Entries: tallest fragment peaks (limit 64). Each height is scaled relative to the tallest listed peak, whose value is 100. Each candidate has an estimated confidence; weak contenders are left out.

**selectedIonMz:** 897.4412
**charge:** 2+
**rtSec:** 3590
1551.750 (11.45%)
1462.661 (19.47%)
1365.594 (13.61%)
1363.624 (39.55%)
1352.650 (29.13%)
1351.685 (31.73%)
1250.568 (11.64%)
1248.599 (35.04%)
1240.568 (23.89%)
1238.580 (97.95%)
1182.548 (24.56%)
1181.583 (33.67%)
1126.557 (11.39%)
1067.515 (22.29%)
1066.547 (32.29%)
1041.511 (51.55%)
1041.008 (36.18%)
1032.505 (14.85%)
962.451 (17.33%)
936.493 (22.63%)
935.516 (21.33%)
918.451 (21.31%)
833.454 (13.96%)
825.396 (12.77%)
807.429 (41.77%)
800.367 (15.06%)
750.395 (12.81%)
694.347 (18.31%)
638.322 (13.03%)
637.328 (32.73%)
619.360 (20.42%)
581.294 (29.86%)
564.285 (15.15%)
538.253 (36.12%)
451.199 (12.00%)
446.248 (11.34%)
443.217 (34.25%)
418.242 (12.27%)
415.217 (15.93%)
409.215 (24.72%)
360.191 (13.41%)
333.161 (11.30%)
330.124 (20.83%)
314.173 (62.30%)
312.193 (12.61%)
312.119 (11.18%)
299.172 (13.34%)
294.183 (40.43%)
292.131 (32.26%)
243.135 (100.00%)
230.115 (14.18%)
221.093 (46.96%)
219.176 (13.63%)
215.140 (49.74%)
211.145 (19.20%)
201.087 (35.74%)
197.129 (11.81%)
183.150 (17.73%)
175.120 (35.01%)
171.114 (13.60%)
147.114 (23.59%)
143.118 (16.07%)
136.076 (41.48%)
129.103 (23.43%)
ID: LEAELGN(+0.98)MQGLVEDFK - favoured / LEAELGNMQ(+0.98)GLVEDFK - outside chance
Too few site-determining ions to place the modification firmly.
Source protein: Keratin, type II cytoskeletal 8 (KRT8, P05787); Position in protein: 161-176; Taxon: Homo sapiens; Observed mass: 1792.868 Da
Annotated peaks for the leading candidate:
y1-H2O: 129.103
y1: 147.114
a2: 215.140
b2: 243.135
y2: 294.183
QGL internal: 299.172
b3: 314.173
y3: 409.215
b4: 443.217
y4: 538.253
y5: 637.328
y7: 807.429
y11: 1238.580
y14: 1551.750

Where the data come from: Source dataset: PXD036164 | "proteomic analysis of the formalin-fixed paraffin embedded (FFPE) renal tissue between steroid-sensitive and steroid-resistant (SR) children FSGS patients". The sample material stems from Homo sapiens. Conditions of this sample: material: kidney biopsy, formalin-fixed paraffin-embedded; clinical group: focal segmental glomerulosclerosis (children). Digestion: trypsin. Spectra were recorded on Q Exactive HF using HCD fragmentation.